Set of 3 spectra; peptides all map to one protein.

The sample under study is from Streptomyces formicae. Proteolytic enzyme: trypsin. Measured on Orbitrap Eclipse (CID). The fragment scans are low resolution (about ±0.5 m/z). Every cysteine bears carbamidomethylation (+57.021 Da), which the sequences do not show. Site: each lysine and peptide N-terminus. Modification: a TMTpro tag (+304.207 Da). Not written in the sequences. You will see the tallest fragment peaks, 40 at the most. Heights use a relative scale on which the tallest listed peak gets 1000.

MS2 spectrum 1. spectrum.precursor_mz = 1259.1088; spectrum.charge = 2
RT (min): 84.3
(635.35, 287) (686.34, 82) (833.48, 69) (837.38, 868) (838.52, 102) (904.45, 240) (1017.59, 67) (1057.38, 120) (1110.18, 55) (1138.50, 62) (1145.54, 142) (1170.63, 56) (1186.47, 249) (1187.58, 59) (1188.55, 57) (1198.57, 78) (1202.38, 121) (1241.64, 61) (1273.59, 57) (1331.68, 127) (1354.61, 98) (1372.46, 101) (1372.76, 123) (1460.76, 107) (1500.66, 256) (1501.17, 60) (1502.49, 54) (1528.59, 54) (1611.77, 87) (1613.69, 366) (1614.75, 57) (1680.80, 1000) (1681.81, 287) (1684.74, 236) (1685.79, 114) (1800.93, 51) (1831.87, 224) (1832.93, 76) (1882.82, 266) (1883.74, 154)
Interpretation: TNDSDGYESVQIAFGEIDPR
How sure: almost certain
Assigned peaks:
y15	1680.80
b5	837.38
b12	1613.69
b3	635.35
y15 iso1	1681.81
y17	1882.82
b11	1500.66
b8	1186.47
y8	904.45
b13	1684.74
b14	1831.87
y17 iso1	1883.74
y10	1145.54
y12	1331.68
b10	1372.76
b7	1057.38
b13 iso1	1685.79
y13	1460.76
b5 iso1	838.52
b10-H2O	1354.61
y6	686.34
b14 iso1	1832.93
y7	833.48
y9	1017.59
b8 iso1	1187.58
b9	1273.59
b12 iso1	1614.75

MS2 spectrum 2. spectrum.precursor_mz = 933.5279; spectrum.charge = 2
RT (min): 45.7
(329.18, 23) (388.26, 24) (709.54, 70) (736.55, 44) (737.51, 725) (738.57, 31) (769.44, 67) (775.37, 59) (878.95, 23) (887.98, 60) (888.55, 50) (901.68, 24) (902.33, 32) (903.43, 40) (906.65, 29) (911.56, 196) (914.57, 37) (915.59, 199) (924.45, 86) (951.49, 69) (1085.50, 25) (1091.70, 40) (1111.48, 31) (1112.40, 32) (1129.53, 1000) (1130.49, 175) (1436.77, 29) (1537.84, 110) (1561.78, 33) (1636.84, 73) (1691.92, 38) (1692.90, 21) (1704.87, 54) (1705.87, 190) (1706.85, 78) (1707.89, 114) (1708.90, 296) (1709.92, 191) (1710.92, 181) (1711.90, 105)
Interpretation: KPGSIGGCATPGR
How sure: almost certain
Assigned peaks:
y12	1129.53
b1	737.51
y12 iso1	1130.49
b10	1537.84
p-H2O^2+	924.45
a1	709.54
b10^2+	769.44
y8	775.37
y9	888.55
b5	1091.70
b12	1691.92
y12-H2O	1111.48
b1 iso1	738.57
b9	1436.77
y8^2+	388.26
y3	329.18
b12 iso1	1692.90

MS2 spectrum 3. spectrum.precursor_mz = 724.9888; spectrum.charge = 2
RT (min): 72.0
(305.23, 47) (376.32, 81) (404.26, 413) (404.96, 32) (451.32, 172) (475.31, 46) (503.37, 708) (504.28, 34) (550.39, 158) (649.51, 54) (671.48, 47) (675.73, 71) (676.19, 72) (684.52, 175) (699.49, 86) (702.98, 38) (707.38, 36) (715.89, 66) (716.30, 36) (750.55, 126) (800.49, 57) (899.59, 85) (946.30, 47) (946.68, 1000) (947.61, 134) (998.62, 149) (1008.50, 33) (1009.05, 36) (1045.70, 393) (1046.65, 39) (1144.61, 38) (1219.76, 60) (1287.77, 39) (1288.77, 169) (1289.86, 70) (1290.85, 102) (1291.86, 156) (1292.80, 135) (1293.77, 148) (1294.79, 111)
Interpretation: VVPVTVVK
How sure: almost certain
Assigned peaks:
y6	946.68
b2	503.37
b1	404.26
y7	1045.70
y1	451.32
y2	550.39
b7	998.62
y6 iso1	947.61
y4	750.55
b4	699.49
b6	899.59
a1	376.32
b5	800.49
y3	649.51
a4	671.48
a2	475.31
y7 iso1	1046.65
b2 iso1	504.28

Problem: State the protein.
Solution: Large ribosomal subunit protein uL3 (rplC, A0A291QEC9).

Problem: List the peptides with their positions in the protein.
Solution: VVPVTVVK (25-32), TNDSDGYESVQIAFGEIDPR (43-62), KPGSIGGCATPGR (146-158).

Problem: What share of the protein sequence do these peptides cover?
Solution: That is 41 of 214 residues, so 19%.